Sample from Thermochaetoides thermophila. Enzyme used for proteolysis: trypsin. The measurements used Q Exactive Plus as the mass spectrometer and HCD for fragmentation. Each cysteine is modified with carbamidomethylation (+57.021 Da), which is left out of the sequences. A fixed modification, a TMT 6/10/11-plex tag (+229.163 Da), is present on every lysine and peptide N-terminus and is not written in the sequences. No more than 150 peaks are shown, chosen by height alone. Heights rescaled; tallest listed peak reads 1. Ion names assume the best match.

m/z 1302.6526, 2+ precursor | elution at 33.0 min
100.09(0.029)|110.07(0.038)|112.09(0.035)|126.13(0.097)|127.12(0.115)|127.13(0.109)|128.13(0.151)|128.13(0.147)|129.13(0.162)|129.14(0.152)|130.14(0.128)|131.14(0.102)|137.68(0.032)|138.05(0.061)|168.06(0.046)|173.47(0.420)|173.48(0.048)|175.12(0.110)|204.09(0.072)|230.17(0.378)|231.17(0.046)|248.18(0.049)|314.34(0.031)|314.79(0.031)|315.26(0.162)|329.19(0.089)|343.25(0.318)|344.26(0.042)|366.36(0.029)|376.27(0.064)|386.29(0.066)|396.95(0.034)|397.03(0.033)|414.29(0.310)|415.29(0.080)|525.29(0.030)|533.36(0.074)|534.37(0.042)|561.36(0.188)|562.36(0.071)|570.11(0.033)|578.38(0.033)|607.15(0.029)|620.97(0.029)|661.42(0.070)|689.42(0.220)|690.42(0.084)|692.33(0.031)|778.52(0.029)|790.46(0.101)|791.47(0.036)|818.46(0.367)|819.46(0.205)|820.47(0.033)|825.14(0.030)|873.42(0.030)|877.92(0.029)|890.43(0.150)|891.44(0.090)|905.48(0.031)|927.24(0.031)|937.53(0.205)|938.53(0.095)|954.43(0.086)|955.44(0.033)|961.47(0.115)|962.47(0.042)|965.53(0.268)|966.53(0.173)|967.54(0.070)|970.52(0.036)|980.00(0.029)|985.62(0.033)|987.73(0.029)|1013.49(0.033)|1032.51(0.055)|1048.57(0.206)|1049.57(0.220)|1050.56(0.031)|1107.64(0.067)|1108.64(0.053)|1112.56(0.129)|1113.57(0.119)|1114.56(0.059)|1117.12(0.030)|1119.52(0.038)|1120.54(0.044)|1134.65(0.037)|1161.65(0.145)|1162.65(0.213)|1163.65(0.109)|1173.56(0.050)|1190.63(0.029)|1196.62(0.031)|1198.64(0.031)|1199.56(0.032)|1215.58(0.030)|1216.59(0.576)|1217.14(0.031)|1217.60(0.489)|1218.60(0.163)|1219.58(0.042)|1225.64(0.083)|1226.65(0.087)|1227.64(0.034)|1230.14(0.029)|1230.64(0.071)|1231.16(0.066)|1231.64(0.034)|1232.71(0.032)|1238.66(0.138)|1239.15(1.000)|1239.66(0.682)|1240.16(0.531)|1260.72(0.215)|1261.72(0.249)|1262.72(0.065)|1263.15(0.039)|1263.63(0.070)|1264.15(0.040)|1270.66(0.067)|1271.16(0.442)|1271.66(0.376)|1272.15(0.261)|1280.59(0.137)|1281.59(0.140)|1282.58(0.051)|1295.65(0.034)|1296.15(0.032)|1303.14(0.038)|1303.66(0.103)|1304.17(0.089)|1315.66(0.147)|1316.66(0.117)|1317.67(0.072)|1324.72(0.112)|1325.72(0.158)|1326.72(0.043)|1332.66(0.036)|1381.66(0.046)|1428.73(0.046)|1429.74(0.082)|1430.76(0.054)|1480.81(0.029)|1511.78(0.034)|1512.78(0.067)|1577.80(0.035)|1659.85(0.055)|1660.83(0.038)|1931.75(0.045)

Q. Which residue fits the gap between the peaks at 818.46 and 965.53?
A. A gap of 147.07 fits phenylalanine (F), residue mass 147.07.

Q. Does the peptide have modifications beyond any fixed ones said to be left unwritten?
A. Yes, namely oxidation on M7 and oxidation on M20.

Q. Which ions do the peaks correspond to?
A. y(12)-CH4SO+ (1216.59), y(12)-CH4SO+ M+1 (1217.60), whole tag (230.17), b(5)+ (818.46), b(1)+ (343.25), b(2)+ (414.29), b(6)+ (965.53), b(9)-CH4SO+ M+1 (1261.72), b(4)+ (689.42), b(7)-CH4SO+ M+1 (1049.57), b(9)-CH4SO+ (1260.72), b(7)-CH4SO+ (1048.57), b(5)+ M+1 (819.46), a(6)+ (937.53), b(3)+ (561.36), b(6)+ M+1 (966.53), y(12)-CH4SO+ M+2 (1218.60), reporter (129.13), a(1)+ (315.26), b(9)+ M+1 (1325.72), reporter (129.14), reporter (128.13), y(8)-CH4SO+ (890.43), reporter (128.13), y(13)-CH4SO+ (1315.66), b(8)-CH4SO+ (1161.65), y(12)+ M+1 (1281.59), y(12)+ (1280.59), b(7)+ (1112.56), reporter (130.14), b(7)+ M+1 (1113.57), y(13)-CH4SO+ M+1 (1316.66), y(9)-CH4SO+ (961.47), reporter (127.12), b(9)+ (1324.72), y(1)+ (175.12), reporter (127.13), reporter (131.14), a(5)+ (790.46), reporter (126.13), a(6)+ M+1 (938.53), y(8)-CH4SO+ M+1 (891.44), y(3)-CH4SO+ (329.19), b(8)+ M+1 (1226.65), y(8)+ (954.43), b(4)+ M+1 (690.42), b(8)+ (1225.64), b(2)+ M+1 (415.29), a(3)+ (533.36), y(13)-CH4SO+ M+2 (1317.67), b(3)+ M+1 (562.36), a(4)+ (661.42), b(6)+ M+2 (967.54), prec-CH4SO++ (1270.66), a(2)+ (386.29), b(9)-CH4SO+ M+2 (1262.72), b(7)+ M+2 (1114.56), y(10)-CH4SO+ (1032.51), whole tag M+1 (231.17), b(9)+ M+2 (1326.72), y(9)-CH4SO+ M+1 (962.47), a(3)+ M+1 (534.37), b(1)+ M+1 (344.26), a(5)+ M+1 (791.47), immonium R-NH3 (112.09), b(8)+ M+2 (1227.64), b(5)+ M+2 (820.47), y(6)-CH4SO+ (692.33)

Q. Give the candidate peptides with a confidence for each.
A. LAFQEFM[+15.9949]IVPSAAPTFSEAM[+15.9949]R
Probability correct: 99%

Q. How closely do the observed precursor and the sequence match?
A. A theoretical m/z of 1302.6556 puts the error at -2.3 ppm.